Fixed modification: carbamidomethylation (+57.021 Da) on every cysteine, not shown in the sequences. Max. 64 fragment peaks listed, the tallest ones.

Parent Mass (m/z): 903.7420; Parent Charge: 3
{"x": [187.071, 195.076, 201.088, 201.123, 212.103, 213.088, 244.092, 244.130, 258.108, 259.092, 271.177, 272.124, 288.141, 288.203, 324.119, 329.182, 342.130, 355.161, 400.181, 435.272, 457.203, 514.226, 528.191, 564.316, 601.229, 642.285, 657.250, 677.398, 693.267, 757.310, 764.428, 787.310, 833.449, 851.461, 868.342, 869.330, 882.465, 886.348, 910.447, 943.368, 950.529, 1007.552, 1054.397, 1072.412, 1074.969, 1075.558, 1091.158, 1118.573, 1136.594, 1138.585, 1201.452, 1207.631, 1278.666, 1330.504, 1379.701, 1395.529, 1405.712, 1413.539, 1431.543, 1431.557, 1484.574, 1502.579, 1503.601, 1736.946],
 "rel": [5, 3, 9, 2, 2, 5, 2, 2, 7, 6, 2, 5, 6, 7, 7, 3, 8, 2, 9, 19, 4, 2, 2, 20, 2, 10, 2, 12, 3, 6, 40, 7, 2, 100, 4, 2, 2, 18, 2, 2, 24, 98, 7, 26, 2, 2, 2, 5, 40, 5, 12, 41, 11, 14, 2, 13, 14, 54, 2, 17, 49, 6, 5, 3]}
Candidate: VGDQGGQDEGEEETAAEGVSSLEFLR
P(correct): 0.99
Modifications: none
Monoisotopic mass: 2708.2049 Da
Share of listed intensity explained: 87%
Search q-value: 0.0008
Protein: UV excision repair protein RAD23 (NEMVEDRAFT_v1g246958, A7SRL4)
Protein positions: 209-234
Residues whose order the peaks leave open: V1-D3, L25-R26
Peak annotations: 187.071 is int. EG | 201.088 is int. AE | 201.123 is int. SL | 244.092 is int. DQ | 244.130 is a3 | 258.108 is int. AEG | 259.092 is int. EE | 271.177 is y2-NH3 | 272.124 is b3 | 288.203 is y2 | 400.181 is b4 | 435.272 is y3 | 457.203 is b5 | 514.226 is b6 | 564.316 is y4 | 642.285 is b7 | 677.398 is y5 | 757.310 is b8 | 764.428 is y6 | 833.449 is y7-H2O | 851.461 is y7 | 868.342 is b9-H2O | 869.330 is b9-NH3 | 886.348 is b9 | 943.368 is b10 | 950.529 is y8 | 1007.552 is y9 | 1054.397 is b11-H2O | 1072.412 is b11 | 1118.573 is y10-H2O | 1136.594 is y10 | 1201.452 is b12 | 1207.631 is y11 | 1278.666 is y12 | 1330.504 is b13 | 1413.539 is b14-H2O | 1431.557 is b14 | 1484.574 is b15-H2O | 1502.579 is b15

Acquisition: The sample was prepared from Nematostella vectensis. Proteolysis was carried out with trypsin. Data acquired on Q Exactive. Charge deconvolution was applied to those fragments whose charge was readable.